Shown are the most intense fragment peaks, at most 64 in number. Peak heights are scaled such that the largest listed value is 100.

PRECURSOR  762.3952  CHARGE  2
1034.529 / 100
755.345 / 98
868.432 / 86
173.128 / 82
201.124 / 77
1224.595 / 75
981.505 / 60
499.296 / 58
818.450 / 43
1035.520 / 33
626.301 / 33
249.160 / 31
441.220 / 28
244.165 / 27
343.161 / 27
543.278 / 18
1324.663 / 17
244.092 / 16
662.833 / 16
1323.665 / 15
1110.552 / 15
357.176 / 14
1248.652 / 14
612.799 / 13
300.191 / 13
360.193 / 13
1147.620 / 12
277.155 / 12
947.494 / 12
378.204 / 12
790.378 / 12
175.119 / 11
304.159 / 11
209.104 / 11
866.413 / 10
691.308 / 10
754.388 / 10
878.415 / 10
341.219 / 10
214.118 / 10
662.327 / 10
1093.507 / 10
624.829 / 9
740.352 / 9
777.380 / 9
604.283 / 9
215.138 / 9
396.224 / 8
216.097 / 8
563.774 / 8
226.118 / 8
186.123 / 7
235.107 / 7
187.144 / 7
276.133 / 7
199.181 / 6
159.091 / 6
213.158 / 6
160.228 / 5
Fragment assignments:
  173.128 a2
  175.119 y1
  186.123 internal VN-CO
  201.124 b2
  209.104 internal AH
  213.158 internal IV
  214.118 internal VN
  216.097 internal NE-CO
  244.092 internal NE
  300.191 b3
  304.159 y2
  343.161 internal VNE
  357.176 internal NEL
  396.224 b4-H2O
  441.220 y3
  543.278 b5
  604.283 y10-NH3^2
  612.799 y10^2
  626.301 y5
  662.327 y11^2
  755.345 y6
  868.432 y7
  981.505 y8
  1110.552 y9
  1224.595 y10
  1323.665 y11
  1324.663 y11 isotope
Plausible peptides: {"SIVNELIENAHER": "99%"}
Calculated monoisotopic mass: 1522.7740 Da; Organism: Homo sapiens; Observed mass: 1522.776 Da

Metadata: Species: Homo sapiens. Fragmentation type: HCD.